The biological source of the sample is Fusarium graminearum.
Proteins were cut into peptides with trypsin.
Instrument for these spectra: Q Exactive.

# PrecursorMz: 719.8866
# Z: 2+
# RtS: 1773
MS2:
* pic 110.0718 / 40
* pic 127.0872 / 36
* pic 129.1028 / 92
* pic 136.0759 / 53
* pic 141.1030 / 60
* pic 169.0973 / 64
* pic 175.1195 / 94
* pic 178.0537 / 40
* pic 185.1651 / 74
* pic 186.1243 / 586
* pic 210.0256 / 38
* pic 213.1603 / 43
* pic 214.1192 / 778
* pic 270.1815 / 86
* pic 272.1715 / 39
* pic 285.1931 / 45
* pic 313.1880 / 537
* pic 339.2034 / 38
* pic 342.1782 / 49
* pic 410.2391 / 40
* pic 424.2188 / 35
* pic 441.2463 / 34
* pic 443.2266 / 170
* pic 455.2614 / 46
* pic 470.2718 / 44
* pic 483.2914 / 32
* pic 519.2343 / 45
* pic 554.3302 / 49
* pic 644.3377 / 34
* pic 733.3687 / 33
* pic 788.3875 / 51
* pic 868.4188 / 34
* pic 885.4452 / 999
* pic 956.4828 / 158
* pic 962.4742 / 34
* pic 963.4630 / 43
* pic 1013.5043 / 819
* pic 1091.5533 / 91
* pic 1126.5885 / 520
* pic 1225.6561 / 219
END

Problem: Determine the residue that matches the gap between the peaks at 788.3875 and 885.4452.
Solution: Here the gap is 97.0577, a match for proline (P) with its residue mass of 97.0528.

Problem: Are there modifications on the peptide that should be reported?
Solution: No, there is none to report.

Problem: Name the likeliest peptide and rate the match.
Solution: NVVIGAPGSSSPTPR
Probability: 99%
Competing matches: none

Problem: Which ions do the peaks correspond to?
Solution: {"internal-AP-CO": 141.1030, "internal-AP": 169.0973, "y1": 175.1195, "internal-VI-CO": 185.1651, "a2": 186.1243, "internal-VI": 213.1603, "b2": 214.1192, "internal-VIG": 270.1815, "y2": 272.1715, "a3": 285.1931, "b3": 313.1880, "internal-IGAP": 339.2034, "y9++": 443.2266, "y4": 470.2718, "b5": 483.2914, "b6": 554.3302, "y6": 644.3377, "y8": 788.3875, "y9-NH3": 868.4188, "y9": 885.4452, "y10": 956.4828, "y11": 1013.5043, "y12": 1126.5885, "y13": 1225.6561}

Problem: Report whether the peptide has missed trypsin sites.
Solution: Zero.

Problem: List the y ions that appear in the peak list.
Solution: y1, y2, y4, y6, y8, y9, y10, y11, y12 and y13.